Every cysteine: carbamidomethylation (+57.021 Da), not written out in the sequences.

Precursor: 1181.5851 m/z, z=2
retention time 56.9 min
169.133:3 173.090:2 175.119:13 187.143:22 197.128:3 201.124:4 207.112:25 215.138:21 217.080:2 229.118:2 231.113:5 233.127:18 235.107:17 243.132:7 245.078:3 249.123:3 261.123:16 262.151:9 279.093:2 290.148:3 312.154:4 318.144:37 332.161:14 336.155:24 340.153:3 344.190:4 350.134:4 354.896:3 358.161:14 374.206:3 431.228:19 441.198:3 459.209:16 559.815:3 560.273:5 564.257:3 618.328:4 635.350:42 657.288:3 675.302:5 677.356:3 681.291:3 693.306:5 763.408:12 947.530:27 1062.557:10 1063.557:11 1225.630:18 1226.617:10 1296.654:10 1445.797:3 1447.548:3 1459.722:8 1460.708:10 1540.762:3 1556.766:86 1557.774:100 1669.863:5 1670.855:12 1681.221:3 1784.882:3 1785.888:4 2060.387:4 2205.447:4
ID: SFTLEDLPYAYDALQPYLSR
Confidence in the match: firm
Modifications: none | Theoretical neutral mass: 2361.1529 Da | Precursor mass error: +1.2 ppm | Cleavages seen: 14 of 19 | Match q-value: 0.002 | Protein: Superoxide dismutase (sodF, A0A9W6GV72) | Location: 2-21 | Order taken from the database: S1-F2, L4-E5, A13-L14, P16-L18
Peak annotations:
y1	175.119
y2	262.151
y5	635.350
y6	763.408
y8	947.530
y9	1062.557
y10	1225.630
y11	1296.654
y12	1459.722
y13	1556.766
y14	1669.863
y15	1784.882
b2	235.107
b3	336.155
b6	693.306
y5-NH3	618.328
b3-H2O	318.144
b4-H2O	431.228
b5-H2O	560.273
b6-H2O	675.302
a2	207.112
TL-CO internal	187.143
TL-H2O internal	197.128
LS internal	201.124
TL internal	215.138
ED-CO internal	217.080
DL internal	229.118
FT-H2O internal	231.113
PY-CO internal	233.127
LE internal	243.132
ED internal	245.078
FT internal	249.123
PY internal	261.123
PYA internal	332.161
LED-H2O internal	340.153
AYD internal	350.134
LED internal	358.161
LPY internal	374.206
TLED internal	459.209
PYAYDA internal	681.291
y9 iso1	1063.557
y13 iso1	1557.774
y15 iso1	1785.888

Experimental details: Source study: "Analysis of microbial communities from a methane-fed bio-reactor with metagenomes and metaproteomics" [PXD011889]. Urea lysis with sonication, reduction/alkylation, two-step trypsin digestion, high-pH reverse-phase fractionation pooled into four fractions; nanoLC (EASY-nLC 1000) C18 gradient, NSI, Q Exactive Plus data-dependent MS/MS (top 20). Sample conditions: organism: bioreactor microbial community (Methylocystis, Pseudoxanthomonas, Meiothermus); treatment: methane with selenate as electron acceptor. Proteins were cut into peptides with trypsin. Instrument and fragmentation method: Q Exactive Plus, HCD.